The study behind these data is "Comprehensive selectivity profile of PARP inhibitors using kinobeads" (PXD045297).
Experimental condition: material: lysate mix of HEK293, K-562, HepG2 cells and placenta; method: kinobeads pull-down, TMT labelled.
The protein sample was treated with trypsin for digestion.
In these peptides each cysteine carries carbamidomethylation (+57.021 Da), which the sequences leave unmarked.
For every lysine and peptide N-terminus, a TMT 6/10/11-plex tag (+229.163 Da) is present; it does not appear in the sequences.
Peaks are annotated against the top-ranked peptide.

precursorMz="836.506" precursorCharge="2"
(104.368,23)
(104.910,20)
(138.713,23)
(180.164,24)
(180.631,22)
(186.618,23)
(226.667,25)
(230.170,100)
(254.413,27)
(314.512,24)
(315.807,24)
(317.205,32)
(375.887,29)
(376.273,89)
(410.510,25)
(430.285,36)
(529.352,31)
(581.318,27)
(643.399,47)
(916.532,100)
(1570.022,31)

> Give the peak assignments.
y1 +K 376.273
y6 916.532
b1 +S 317.205
b2 +I 430.285
b3 +V 529.352
b4 +N 643.399
cleaved tag 230.170

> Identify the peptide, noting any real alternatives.
SIVNLPSNLEK, 0.99

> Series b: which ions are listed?
b1, b2, b3 and b4.

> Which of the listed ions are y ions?
y1 and y6.

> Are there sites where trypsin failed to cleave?
The peptide contains none.